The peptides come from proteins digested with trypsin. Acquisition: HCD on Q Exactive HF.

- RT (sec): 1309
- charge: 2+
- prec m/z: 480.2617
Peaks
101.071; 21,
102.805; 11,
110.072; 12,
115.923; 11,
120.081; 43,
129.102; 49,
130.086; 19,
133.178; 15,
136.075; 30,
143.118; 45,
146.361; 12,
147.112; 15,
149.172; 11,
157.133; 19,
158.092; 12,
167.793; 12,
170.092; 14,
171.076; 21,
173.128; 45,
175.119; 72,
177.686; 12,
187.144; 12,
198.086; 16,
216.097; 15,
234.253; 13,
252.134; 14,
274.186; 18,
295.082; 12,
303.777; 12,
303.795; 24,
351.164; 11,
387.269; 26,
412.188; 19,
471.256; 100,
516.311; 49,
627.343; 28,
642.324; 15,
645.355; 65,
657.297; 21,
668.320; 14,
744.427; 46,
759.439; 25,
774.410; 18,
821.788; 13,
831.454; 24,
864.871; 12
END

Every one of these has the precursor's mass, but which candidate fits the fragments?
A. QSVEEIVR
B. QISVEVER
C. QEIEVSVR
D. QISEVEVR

QSVEEIVR (A). How many b and y ions match? 8 for A, 2 for B, 3 for C and 3 for D.

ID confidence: firm
Fragment ions: 175.119: y1; 274.186: y2; 387.269: y3; 516.311: y4; 645.355: y5; 744.427: y6; 831.454: y7; 216.097: b2; 158.092: y1-NH3; 627.343: y5-H2O; 198.086: b2-H2O; 668.320: b6-H2O; 101.071: a1; 471.256: precursor-H2O++